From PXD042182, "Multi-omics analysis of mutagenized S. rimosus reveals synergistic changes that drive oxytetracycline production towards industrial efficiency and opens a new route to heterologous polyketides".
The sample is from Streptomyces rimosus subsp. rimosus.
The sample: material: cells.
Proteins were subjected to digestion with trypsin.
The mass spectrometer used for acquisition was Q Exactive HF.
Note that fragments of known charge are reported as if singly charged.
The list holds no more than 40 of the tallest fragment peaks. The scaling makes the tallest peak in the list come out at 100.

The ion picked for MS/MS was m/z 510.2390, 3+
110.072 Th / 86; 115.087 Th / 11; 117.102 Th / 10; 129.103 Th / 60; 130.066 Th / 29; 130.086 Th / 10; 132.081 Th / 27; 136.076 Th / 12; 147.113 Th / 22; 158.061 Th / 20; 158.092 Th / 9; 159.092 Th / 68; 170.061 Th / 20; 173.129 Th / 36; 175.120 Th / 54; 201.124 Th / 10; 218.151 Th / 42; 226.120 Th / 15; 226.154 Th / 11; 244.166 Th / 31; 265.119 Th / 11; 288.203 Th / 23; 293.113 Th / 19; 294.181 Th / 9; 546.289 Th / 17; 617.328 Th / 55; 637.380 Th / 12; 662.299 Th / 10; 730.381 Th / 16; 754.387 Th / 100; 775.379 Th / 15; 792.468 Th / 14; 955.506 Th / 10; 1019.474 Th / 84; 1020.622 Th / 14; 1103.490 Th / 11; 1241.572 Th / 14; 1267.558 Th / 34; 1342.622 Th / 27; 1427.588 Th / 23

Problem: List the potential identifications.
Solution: WTDDEKHAEELR
ID confidence: very high

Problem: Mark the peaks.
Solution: y6 = 754.387 | immonium H = 110.072 | immonium W = 159.092 | y5 = 617.328 | y1 = 175.120 | y11 = 1342.622 | y2 = 288.203 | y4 = 546.289 | y10 = 1241.572 | y1-NH3 = 158.092

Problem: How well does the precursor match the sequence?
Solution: The calculated m/z comes out at 510.2391, for an error of -0.1 ppm.

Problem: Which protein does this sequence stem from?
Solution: 6-phosphogluconate dehydrogenase, decarboxylating (gnd, A0ABY3Z2N1), residues 89 to 100.